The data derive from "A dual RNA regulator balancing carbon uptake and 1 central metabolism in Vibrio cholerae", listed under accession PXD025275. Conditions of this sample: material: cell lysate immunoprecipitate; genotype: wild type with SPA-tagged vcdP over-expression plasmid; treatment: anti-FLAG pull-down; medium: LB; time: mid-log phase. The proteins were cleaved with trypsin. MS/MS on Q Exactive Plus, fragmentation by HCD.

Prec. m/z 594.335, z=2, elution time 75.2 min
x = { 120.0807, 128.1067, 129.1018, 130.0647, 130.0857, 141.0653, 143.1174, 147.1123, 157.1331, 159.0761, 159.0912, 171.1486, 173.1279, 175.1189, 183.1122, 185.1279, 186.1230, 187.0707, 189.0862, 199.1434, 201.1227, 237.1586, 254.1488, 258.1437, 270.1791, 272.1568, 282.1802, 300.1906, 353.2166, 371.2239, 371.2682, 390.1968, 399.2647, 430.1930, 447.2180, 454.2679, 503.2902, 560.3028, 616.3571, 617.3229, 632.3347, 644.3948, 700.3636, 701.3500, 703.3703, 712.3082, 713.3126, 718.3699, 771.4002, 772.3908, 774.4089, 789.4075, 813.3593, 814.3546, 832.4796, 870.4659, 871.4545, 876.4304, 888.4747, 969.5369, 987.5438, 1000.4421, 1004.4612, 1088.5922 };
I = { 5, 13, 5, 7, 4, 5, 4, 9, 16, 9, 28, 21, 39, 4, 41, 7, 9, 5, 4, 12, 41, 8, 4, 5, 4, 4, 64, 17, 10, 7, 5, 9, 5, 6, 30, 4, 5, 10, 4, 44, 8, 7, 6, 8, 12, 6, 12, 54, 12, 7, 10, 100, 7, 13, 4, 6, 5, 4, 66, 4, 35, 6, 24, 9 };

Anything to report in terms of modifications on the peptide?
Modifications to report: none.

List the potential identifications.
VTVVATGIGNEK (very high)

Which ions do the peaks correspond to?
y1	147.1123
y3	390.1968
y4	447.2180
y5	560.3028
y6	617.3229
y7	718.3699
y8	789.4075
y9	888.4747
y10	987.5438
y11	1088.5922
b2	201.1227
b3	300.1906
y1-H2O	129.1018
y1-NH3	130.0857
y2-H2O	258.1437
y4-NH3	430.1930
y7-H2O	700.3636
y7-NH3	701.3500
y8-H2O	771.4002
y9-H2O	870.4659
y9-NH3	871.4545
y10-H2O	969.5369
b2-H2O	183.1122
b3-H2O	282.1802
a2	173.1279
internal-TG-H2O	141.0653
internal-TG	159.0761
internal-VV-CO	171.1486
internal-VV	199.1434
internal-VVA	270.1791

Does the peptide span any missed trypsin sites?
No missed cleavages.

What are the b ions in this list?
b2 and b3.